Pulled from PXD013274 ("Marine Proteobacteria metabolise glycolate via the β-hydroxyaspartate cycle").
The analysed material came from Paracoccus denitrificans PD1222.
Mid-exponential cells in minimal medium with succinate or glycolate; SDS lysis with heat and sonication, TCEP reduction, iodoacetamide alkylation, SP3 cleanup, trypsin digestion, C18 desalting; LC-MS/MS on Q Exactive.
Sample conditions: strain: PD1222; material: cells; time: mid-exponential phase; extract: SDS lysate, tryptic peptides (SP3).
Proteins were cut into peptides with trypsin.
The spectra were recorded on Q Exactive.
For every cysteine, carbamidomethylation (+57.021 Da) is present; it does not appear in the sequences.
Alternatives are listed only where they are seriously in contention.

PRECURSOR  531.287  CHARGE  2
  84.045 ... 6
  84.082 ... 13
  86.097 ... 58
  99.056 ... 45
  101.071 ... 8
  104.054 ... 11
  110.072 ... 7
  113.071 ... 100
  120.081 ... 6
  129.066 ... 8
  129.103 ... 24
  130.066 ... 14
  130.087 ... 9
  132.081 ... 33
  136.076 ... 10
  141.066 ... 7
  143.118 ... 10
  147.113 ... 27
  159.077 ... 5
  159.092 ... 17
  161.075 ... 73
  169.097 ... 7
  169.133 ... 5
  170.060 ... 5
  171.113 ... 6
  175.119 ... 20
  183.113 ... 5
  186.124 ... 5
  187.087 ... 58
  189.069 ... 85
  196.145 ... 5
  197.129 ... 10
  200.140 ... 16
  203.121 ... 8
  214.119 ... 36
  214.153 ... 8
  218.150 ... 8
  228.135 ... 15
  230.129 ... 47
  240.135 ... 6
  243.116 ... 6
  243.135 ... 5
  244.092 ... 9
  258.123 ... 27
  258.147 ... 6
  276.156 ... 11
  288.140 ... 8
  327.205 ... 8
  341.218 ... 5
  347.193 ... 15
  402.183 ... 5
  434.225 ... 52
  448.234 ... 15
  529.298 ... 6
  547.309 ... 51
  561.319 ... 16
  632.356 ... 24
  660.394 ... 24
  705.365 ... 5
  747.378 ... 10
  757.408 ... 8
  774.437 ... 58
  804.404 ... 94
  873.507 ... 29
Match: GMVNILSAEK, firm
Modified residues: none | Calculated monoisotopic mass: 1060.5587 Da | Share of listed intensity explained: 44% | Cleavages seen: 8 of 9 | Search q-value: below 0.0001 | Protein: Helicase HerA-like C-terminal domain-containing protein (Pden_1380, A1B1T7) | Location: 231-240 | Organism: Paracoccus denitrificans | Order not fixed by the main ion series: G1-M2
Labelled peaks: 84.045 is immonium E-H2O | 84.082 is immonium K-NH3 | 86.097 is immonium L/I | 104.054 is immonium M | 129.103 is y1-H2O | 130.087 is y1-NH3 | 147.113 is y1 | 161.075 is a2 | 189.069 is b2 | 258.147 is y2-H2O | 276.156 is y2 | 288.140 is b3 | 327.205 is VNI internal | 341.218 is NIL internal | 347.193 is y3 | 402.183 is b4 | 434.225 is y4 | 529.298 is y5-H2O | 547.309 is y5 | 660.394 is y6 | 757.408 is y7-NH3 | 774.437 is y7 | 873.507 is y8
Probably co-isolated: AWGDAIMAAR, charge 2, m/z 531.26; its peaks: 175.119 is y1 | 258.123 is b2 | 448.234 is y4 | 561.319 is y5 | 632.356 is y6 | 747.378 is y7 | 804.404 is y8